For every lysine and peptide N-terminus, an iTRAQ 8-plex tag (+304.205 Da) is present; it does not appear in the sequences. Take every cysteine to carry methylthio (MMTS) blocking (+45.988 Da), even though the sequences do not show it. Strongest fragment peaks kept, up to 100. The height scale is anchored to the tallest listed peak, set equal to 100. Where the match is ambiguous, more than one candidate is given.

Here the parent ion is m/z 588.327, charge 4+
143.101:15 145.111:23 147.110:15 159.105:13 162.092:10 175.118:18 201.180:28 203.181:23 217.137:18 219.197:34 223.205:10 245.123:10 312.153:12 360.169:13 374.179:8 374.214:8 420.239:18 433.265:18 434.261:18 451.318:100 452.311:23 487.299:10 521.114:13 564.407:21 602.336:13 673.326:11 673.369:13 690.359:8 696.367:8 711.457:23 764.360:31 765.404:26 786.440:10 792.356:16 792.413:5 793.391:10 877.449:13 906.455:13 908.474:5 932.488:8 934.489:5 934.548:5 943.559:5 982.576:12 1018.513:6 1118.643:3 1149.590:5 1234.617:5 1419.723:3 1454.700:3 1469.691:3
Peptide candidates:
1. QSEDLGSQFTEIFIK, 99%
Share of listed intensity explained: 29% | Bond coverage: 8 of 14 | Protein match: General vesicular transport factor p115 (USO1, O60763) | Residues: 105-119 | Species: Homo sapiens | Neutral mass: 2349.279 Da
Peak identities:
- 451.318: y1+
- 764.360: b4+
- 711.457: y3+
- 564.407: y2+
- 433.265: b1+
- 877.449: b5+
- 934.489: b6+
- 1149.590: b8+

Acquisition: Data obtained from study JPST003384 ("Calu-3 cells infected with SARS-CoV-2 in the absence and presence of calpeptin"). The sample was sourced from Homo sapiens. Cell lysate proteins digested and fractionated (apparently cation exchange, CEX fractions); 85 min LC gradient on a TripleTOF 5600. Conditions of this sample: strain: Calu-3; material: cells. Digestion enzyme: trypsin. MS used: TripleTOF 5600.